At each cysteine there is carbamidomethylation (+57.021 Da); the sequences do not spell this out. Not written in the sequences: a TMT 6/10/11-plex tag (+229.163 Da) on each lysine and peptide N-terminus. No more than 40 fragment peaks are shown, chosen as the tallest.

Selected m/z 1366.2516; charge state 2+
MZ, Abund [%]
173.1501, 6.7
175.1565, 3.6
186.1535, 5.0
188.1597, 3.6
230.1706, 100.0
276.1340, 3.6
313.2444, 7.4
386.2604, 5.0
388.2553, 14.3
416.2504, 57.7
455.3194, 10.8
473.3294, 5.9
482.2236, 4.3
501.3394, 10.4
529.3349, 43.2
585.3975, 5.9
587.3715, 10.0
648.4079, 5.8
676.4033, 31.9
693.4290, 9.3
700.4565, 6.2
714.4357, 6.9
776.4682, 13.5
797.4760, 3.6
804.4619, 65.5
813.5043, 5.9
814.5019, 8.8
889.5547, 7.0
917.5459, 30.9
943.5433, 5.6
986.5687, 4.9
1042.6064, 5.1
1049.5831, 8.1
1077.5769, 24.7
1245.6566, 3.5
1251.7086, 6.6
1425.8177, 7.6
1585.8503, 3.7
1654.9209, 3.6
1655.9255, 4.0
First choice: WIFQICPATETIVENLKPN
Confidence: confident
Alternatives: none found
Mods: only the fixed ones; Calculated monoisotopic mass: 2730.4821 Da; Mass error: +2.4 ppm; Cleavages seen: 13 of 18; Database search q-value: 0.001; Source protein: Target of Nesh-SH3 (ABI3BP, Q7Z7G0); Position in protein: 169-187; Neutral mass: 2730.489 Da; Order taken from the database: P7-A8, T9-I12, P18-N19
Annotation: 230.17 -> intact tag, 276.13 -> FQ internal, 388.26 -> a1, 416.25 -> b1, 455.32 -> KP internal, 501.34 -> a2, 529.33 -> b2, 585.40 -> NLK internal, 587.37 -> y3, 648.41 -> a3, 676.40 -> b3, 700.46 -> y4, 714.44 -> ENLK internal, 776.47 -> a4, 797.48 -> y5-NH3, 804.46 -> b4, 814.50 -> y5, 889.55 -> a5, 917.55 -> b5, 943.54 -> y6, 1042.61 -> y7, 1049.58 -> a6, 1077.58 -> b6, 1245.66 -> b8, 1251.71 -> b17++, 1654.92 -> y13, 1655.93 -> y13 13C

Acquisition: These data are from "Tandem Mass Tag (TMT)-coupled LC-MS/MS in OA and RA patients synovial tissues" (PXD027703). Species sampled: Homo sapiens. The sample: run type: fraction series; material: synovial tissue; mixed groups: rheumatoid arthritis pools and osteoarthritis pools; extract: high pH reversed-phase peptide fraction. The peptides come from proteins digested with trypsin. Spectra from Q Exactive, fragmentation method HCD.